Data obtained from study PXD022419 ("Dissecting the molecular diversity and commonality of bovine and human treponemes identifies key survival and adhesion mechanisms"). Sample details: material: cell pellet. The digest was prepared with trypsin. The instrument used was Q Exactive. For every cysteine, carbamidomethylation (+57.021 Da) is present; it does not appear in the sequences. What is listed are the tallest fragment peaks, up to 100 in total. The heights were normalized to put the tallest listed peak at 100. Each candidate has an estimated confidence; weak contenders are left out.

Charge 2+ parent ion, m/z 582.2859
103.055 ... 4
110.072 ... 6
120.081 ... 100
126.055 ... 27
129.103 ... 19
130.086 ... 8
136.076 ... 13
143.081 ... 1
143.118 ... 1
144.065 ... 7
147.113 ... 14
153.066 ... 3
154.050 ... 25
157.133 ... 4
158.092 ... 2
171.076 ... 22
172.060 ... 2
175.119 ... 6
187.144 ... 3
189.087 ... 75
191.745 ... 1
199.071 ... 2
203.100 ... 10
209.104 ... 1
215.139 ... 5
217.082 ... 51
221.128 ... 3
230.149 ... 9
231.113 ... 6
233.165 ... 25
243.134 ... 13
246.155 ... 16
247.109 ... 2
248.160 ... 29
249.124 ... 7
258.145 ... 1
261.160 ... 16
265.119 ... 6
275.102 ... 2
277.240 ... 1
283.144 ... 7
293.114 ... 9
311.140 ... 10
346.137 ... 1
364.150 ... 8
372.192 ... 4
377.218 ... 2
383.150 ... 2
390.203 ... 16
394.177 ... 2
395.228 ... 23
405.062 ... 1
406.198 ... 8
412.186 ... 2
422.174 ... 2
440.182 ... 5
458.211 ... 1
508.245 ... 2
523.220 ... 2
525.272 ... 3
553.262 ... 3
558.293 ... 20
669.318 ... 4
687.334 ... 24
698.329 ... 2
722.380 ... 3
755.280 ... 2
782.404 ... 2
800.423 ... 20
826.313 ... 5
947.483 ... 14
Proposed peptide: SEFLEYFTK
Confidence in the match: confident, 99%
Elemental formula: C56H78N10O17; Error: +2.2 ppm; Matched intensity: 78%; From protein: Erythromycin esterase family protein (FUT82_07720, A0A0B7GVQ1); Protein positions: 80-88; Observed mass: 1162.557 Da; Order not fixed by the main ion series: S1-E2
Peak identities:
  120.081 immonium F
  129.103 y1-18
  130.086 y1-17
  136.076 immonium Y
  147.113 y1
  189.087 a2
  199.071 b2-18
  215.139 int LE-28
  217.082 b2
  221.128 int FT-28
  230.149 y2-18
  231.113 int FT-18
  233.165 int FL-28
  243.134 int LE
  248.160 y2
  249.124 int FT
  261.160 int FL
  265.119 int EY-28
  275.102 int EY-18
  283.144 int YF-28
  293.114 int EY
  311.140 int YF
  346.137 b3-18
  364.150 b3
  372.192 int EFL-18
  377.218 y3-18
  390.203 int EFL
  394.177 int YFT-18
  395.228 y3
  406.198 int LEY
  412.186 int YFT
  422.174 int EYF-18
  440.182 int EYF
  553.262 int FLEY
  558.293 y4
  669.318 y5-18
  687.334 y5
  782.404 y6-18
  800.423 y6
  947.483 y7
Apparently also in the isolation window: NMHADADAVVTLFDAR/3 at m/z 582.62, with y1 175.119, y2 246.155, b3 383.150, y6 722.380, b7 755.280, b8 826.313